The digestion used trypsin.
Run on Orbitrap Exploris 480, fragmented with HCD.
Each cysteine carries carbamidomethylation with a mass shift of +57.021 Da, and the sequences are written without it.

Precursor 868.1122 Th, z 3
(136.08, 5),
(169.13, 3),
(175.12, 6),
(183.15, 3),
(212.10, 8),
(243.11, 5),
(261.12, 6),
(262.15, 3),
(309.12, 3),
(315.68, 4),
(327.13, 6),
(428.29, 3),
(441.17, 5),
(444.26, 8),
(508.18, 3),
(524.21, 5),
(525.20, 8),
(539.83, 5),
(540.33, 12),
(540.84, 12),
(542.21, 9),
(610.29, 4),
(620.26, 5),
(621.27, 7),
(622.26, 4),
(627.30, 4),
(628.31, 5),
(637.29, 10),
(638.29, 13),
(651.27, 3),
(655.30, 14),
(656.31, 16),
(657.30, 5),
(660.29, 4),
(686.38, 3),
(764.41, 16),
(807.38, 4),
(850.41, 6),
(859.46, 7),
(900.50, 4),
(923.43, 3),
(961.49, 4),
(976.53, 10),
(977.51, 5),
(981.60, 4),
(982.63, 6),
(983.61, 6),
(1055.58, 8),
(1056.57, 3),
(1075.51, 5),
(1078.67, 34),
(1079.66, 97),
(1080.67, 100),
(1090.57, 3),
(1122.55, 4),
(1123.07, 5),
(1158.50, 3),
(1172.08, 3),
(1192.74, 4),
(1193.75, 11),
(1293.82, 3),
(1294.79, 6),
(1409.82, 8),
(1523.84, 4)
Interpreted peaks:
y1 175.12
y5^2 315.68
y14^2 764.41
y18^2 976.53
b2 261.12
b6 651.27
b10 1075.51
imm. Y 136.08
Candidates, best first:
- YPVGSM(+15.99)PVIDPSTGEVLVDELGRR | low
Neutral mass: 2601.315 Da
Probably mixed in: NPNDTLPPLTIIPTAR, charge 2, m/z 866.98; its peaks: b2 212.10, b4 441.17, b5 542.21, b6 655.30, y9 981.60